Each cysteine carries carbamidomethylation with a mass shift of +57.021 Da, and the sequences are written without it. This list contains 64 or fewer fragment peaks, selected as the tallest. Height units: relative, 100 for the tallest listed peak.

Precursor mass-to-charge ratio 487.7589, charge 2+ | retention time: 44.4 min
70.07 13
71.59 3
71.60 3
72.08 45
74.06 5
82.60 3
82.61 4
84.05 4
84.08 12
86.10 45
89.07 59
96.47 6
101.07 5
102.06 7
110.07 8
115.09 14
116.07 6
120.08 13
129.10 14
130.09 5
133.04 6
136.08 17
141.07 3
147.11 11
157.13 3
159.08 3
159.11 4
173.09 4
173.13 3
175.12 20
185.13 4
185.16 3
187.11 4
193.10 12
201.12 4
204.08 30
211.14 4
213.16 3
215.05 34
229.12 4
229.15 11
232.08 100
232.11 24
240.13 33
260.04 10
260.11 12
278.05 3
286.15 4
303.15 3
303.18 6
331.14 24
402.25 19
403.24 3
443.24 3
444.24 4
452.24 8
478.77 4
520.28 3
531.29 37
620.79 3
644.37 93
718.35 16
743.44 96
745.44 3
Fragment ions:
b2 232.08
y6 743.44
y5 644.37
V immonium 72.08
L/I immonium 86.10
y4 531.29
a2 204.08
b3 331.14
internal CV-CO 232.11
y1 175.12
y3 402.25
internal CV 260.11
y7^2+ 452.24
E immonium 102.06
C(cam) immonium 133.04
y2 303.18
Q immonium 101.07
E-H2O immonium 84.05
internal EV-CO 201.12
y2-NH3 286.15
internal EV 229.12
internal VL-CO 185.16
internal VL 213.16
a3 303.15
Putative peptide: ACVLEVQR
Estimated probability: 99%
Runners-up: -
Modified residues: only the fixed ones; Chemical formula: C40H71N13O13S; Calculated monoisotopic mass: 973.5015 Da; Mass error: +1.8 ppm; Intensity explained: 62%; Stretches of unproven order: none

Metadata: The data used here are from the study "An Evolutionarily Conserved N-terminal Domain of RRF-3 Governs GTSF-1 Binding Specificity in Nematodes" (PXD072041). The study's record names Caenorhabditis briggsae and Pristionchus pacificus. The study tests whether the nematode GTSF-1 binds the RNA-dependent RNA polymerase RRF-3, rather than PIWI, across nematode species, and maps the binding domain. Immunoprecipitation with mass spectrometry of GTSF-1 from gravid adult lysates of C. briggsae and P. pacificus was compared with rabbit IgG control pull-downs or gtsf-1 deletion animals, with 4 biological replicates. Recorded for this sample: material: whole animals (gravid adults); genotype: wild type; treatment: IgG control (rabbit IgG); time: adult; extract: immunoprecipitation. Peptides were produced with trypsin as the protease. Fragmentation: HCD; instrument: Q Exactive Plus.